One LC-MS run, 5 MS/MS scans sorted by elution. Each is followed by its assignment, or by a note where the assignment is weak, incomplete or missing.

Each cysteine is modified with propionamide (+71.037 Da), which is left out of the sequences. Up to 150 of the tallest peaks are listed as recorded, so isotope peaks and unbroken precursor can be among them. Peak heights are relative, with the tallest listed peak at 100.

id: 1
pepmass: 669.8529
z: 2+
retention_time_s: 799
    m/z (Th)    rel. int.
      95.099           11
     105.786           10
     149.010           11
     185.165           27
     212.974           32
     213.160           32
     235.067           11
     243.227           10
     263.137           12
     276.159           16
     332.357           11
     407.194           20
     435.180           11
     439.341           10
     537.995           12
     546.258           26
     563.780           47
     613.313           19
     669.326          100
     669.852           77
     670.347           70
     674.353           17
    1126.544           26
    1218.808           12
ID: IVTSTYKGGEGAR
Reliability: highly likely
Alternatives: -
Share of listed intensity explained: 54%; Observed mass: 1337.691 Da
Peaks accounted for:
185.165,a_2
213.160,b_2
546.258,y_6
563.780,y_11^2
613.313,y_12^2
669.852,precursor^2
670.347,precursor^2 isotope
674.353,y_7
1126.544,y_11

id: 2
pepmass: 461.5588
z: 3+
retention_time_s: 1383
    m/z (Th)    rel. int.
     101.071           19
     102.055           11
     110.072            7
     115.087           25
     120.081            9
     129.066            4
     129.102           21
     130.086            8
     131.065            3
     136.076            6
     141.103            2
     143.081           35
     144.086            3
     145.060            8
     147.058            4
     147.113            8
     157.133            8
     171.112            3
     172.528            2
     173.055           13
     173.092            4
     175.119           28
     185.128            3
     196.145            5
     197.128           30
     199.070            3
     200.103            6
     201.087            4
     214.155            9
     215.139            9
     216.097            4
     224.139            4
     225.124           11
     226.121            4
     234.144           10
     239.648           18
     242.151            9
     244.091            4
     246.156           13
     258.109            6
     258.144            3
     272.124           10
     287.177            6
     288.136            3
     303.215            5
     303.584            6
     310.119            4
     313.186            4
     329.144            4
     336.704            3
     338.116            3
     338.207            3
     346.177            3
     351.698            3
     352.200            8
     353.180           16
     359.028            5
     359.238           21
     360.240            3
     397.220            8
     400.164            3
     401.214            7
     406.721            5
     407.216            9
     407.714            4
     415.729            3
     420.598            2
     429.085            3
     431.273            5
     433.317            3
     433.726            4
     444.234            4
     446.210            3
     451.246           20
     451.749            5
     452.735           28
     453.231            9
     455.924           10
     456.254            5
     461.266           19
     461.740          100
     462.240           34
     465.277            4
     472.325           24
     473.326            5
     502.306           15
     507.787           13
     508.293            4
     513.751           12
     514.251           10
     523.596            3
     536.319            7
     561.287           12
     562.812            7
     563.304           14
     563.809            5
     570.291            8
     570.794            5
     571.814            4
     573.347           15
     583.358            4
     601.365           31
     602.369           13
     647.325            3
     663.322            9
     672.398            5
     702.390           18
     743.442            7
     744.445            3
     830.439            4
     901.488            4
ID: DGAICYKPTESK
Reliability: highly likely
Alternatives: -
Share of listed intensity explained: 13%; Observed mass: 1381.655 Da
Peaks accounted for:
102.055,immonium E
129.102,y_1-H2O
130.086,y_1-NH3
136.076,immonium Y
145.060,a_2
147.113,y_1
173.055,b_2
173.092,y_3-H2O^2
216.097,a_3
234.144,y_2
244.091,b_3
513.751,y_8^2
514.251,y_8^2 isotope
561.287,y_5
570.291,y_9^2
570.794,y_9^2 isotope

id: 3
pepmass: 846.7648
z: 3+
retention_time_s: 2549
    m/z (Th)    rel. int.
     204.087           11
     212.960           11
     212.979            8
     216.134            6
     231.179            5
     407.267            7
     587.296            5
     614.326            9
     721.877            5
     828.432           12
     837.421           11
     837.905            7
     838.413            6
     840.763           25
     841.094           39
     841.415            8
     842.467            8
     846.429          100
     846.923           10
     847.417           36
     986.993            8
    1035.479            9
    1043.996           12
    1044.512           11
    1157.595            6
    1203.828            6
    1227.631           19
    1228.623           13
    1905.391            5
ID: QPLINNEASESKPGSGSPLSLQER
Reliability: about even
Alternatives: -
Observed mass: 2537.273 Da
Peaks accounted for:
216.134,internal SK
614.326,y_12^2
721.877,y_14^2
840.763,precursor-H2O^3
841.094,precursor-H2O^3 isotope
842.467,y_7
986.993,y_19^2
1035.479,y_20-NH3^2
1043.996,y_20^2
1227.631,y_12

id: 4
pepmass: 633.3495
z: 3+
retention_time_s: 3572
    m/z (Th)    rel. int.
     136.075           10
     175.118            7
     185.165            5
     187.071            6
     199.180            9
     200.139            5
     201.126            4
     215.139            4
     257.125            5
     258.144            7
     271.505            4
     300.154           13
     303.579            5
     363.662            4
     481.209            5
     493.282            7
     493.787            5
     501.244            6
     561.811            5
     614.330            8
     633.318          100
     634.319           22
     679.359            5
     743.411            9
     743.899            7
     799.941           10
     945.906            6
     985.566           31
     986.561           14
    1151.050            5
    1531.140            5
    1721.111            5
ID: ADLILSYHPPIFRPMK
Reliability: highly likely
Alternatives: -
Share of listed intensity explained: 34%; Observed mass: 1897.027 Da
Peaks accounted for:
136.075,immonium Y
187.071,b_2
300.154,b_3
493.282,y_8^2
493.787,y_8^2 isotope
501.244,internal LSYH
561.811,y_9^2
743.411,y_12^2
799.941,y_13^2
985.566,y_8
986.561,y_8 isotope

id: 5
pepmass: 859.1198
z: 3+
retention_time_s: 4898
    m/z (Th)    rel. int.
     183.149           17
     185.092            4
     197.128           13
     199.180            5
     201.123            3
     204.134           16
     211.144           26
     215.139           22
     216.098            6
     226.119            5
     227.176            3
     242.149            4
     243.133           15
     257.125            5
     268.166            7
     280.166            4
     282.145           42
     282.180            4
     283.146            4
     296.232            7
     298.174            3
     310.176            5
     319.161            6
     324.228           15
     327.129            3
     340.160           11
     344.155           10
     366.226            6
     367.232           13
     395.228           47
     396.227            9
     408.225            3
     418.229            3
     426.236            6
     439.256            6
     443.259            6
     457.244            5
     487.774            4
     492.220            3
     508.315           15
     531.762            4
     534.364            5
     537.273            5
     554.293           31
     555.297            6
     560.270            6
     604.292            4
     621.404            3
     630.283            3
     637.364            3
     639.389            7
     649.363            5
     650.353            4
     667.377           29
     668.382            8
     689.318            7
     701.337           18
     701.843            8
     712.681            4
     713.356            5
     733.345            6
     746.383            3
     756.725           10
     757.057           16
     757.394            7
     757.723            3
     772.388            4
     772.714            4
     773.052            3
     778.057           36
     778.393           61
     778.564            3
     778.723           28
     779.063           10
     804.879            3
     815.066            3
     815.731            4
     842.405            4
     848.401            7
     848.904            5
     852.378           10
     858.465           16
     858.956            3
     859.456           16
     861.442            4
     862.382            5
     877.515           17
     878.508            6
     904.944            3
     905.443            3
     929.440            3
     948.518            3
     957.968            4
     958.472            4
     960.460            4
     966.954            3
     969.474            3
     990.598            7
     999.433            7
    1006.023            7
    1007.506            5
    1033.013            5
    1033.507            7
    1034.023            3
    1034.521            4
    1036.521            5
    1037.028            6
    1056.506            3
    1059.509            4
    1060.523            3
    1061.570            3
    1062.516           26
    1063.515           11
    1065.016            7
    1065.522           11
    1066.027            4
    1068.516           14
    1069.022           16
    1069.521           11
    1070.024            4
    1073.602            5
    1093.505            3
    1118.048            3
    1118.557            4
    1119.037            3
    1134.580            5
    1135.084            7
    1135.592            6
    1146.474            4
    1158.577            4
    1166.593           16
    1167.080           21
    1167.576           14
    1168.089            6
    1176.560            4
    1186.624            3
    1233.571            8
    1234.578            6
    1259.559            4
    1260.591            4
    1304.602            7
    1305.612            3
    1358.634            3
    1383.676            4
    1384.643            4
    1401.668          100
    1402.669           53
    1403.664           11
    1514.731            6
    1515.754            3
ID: [Acetyl]-AAPLIPLSQQIPAGNPLYESYYK
Reliability: almost certain
Alternatives: -
Share of listed intensity explained: 42%; Observed mass: 2574.338 Da
Peaks accounted for:
185.092,b_2
226.119,internal PAG
280.166,internal PLS-H2O
282.145,b_3
282.180,internal APL
283.146,b_3 isotope
298.174,internal PLS
310.176,y_2
324.228,internal PLI
340.160,internal PAGN
344.155,internal SQQ
367.232,a_4
395.228,b_4
396.227,b_4 isotope
426.236,internal PLSQ
457.244,internal LSQQ
508.315,b_5
531.762,y_8^2
534.364,internal PLIPL
554.293,internal PLSQQ
555.297,internal PLSQQ isotope
560.270,y_4
667.377,internal PLSQQI
668.382,internal PLSQQI isotope
689.318,y_5
701.337,y_12^2
701.843,y_12^2 isotope
852.378,y_6
929.440,y_16^2
1062.516,y_8
1063.515,y_8 isotope
1176.560,y_9
1233.571,y_10
1234.578,y_10 isotope
1304.602,y_11
1305.612,y_11 isotope
1383.676,y_12-H2O
1384.643,y_12-NH3
1401.668,y_12
1402.669,y_12 isotope
1403.664,y_12 2nd isotope
1514.731,y_13

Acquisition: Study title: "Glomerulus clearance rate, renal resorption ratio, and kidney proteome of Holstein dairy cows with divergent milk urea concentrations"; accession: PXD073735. Species: Bos taurus. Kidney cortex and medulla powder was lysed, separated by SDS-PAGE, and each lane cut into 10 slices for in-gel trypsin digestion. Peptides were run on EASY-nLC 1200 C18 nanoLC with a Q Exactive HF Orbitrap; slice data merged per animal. Recorded for this sample: strain: German Holstein; material: kidney cortex and medulla; medium: total mixed ration, 15% crude protein. The sample was digested using trypsin. For these measurements the instrument was Q Exactive HF.